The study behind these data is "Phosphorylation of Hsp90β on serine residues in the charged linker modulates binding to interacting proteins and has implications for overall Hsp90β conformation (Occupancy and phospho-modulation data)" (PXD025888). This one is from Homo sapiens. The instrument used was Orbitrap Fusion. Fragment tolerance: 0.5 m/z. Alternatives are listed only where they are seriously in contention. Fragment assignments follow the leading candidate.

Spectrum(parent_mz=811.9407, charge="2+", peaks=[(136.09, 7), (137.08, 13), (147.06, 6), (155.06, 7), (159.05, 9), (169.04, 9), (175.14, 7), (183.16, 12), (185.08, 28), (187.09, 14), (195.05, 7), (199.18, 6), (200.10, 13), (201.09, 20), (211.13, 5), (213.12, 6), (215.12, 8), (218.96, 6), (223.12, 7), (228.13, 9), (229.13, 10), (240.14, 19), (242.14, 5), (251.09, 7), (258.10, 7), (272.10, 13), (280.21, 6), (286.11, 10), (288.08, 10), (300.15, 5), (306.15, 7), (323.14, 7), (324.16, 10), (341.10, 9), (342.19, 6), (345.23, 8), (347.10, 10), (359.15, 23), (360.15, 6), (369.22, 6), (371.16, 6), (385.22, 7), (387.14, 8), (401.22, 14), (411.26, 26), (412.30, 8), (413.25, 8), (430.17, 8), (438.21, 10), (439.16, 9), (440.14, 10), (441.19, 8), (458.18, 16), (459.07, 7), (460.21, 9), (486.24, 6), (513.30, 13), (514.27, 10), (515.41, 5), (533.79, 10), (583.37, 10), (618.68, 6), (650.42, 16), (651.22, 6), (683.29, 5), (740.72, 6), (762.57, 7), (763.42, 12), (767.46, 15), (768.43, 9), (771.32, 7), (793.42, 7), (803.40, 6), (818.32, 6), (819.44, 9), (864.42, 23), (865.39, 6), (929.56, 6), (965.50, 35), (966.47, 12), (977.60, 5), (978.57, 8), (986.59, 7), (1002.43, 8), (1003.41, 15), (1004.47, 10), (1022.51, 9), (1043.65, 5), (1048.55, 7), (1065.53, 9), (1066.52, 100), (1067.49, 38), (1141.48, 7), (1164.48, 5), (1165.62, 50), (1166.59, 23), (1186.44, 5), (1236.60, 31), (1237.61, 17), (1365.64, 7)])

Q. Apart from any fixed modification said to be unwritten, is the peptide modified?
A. Yes, the following: a heavy SILAC label on R15.

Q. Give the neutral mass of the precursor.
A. 1621.867 Da [(m/z − 1.00728) × 2].

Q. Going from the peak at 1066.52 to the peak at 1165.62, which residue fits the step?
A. The two peaks differ by 99.10; this matches valine (V), residue mass 99.07.

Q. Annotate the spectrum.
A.
185.08	y(1)+ +R(+10.01)
286.11	y(2)+ +T
385.22	y(3)+ +V
513.30	y(4)+ +Q
650.42	y(5)+ +H
763.42	y(6)+ +L
864.42	y(7)+ +T
965.50	y(8)+ +T
1066.52	y(9)+ +T
533.79	y(9)++
1165.62	y(10)+ +V
583.37	y(10)++
1236.60	y(11)+ +A
1365.64	y(12)+ +E
683.29	y(12)++
762.57	y(14)++ +SA
187.09	b(2)+ +VS
258.10	b(3)+ +A
387.14	b(4)+ +E
458.18	b(5)+ +A
1048.55	y(9)-H2O+
169.04	b(2)-H2O+
240.14	b(3)-H2O+
369.22	b(4)-H2O+
440.14	b(5)-H2O+
159.05	a(2)+
359.15	a(4)+
430.17	a(5)+
459.07	b(5)+ M+1
865.39	y(7)+ M+1
966.47	y(8)+ M+1
1067.49	y(9)+ M+1
1166.59	y(10)+ M+1
1237.61	y(11)+ M+1

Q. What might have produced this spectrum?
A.
#1 VSAEAVTTTLHQVTR(+10.01): 99%